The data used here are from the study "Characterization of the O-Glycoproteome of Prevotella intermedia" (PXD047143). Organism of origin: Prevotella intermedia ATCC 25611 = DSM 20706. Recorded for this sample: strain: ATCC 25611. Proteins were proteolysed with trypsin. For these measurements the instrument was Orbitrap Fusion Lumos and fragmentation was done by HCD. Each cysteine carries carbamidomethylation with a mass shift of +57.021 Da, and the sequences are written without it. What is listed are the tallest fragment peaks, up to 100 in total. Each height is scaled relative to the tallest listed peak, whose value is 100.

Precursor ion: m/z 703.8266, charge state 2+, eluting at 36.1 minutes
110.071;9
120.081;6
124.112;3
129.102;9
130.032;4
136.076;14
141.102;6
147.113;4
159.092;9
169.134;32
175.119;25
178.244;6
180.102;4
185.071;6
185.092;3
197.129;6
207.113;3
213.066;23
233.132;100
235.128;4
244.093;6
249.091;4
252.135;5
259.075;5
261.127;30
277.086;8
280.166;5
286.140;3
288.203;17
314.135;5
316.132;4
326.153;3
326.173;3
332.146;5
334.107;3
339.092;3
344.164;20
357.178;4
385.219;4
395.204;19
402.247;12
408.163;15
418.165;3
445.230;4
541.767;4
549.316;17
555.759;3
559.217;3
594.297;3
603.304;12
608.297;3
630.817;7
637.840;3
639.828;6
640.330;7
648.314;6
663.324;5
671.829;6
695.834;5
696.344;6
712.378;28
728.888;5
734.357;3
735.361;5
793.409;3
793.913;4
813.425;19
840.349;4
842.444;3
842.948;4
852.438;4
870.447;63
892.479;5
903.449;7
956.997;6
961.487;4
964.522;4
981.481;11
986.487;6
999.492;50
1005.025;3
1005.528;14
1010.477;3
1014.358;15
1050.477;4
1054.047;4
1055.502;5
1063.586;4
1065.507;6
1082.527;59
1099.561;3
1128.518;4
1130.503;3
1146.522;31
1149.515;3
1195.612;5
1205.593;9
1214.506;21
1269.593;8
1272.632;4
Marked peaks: y1+ 175.119 | y2+ 288.203 | y3+ 402.247 | y4+ 549.316 | y5+ 712.378 | y6+ 813.425 | y7+ 870.447 | y8+ 999.492 | y9+ 1146.522 | b2+ 261.127 | b3+ 408.163 | y3-NH3+ 385.219 | y7-H2O+ 852.438 | y8-H2O+ 981.481 | y9-CH4SO+ 1082.527 | y9-H2O+ 1128.518 | y10-CH4SO+ 1195.612 | b2-CH4SO+ 197.129 | b3-CH4SO+ 344.164 | a2+ 233.132 | parent-CH4SO++ 671.829 | int M[+15.9949]E-CO 249.091 | int M[+15.9949]E-H2O 259.075 | int M[+15.9949]E 277.086 | int M[+15.9949]EG 334.107 | Imm-F 120.081 | Imm-Y 136.076
Plausible peptides:
* M[+15.9949]IM[+15.9949]EGTYFNIR (0.99)
Mods: oxidation on M1 and oxidation on M3
Molecular formula: C61H95N15O19S2
Calculated monoisotopic mass: 1405.6370 Da
Precursor mass error: +1.2 ppm
Cleavages seen: 9 of 10
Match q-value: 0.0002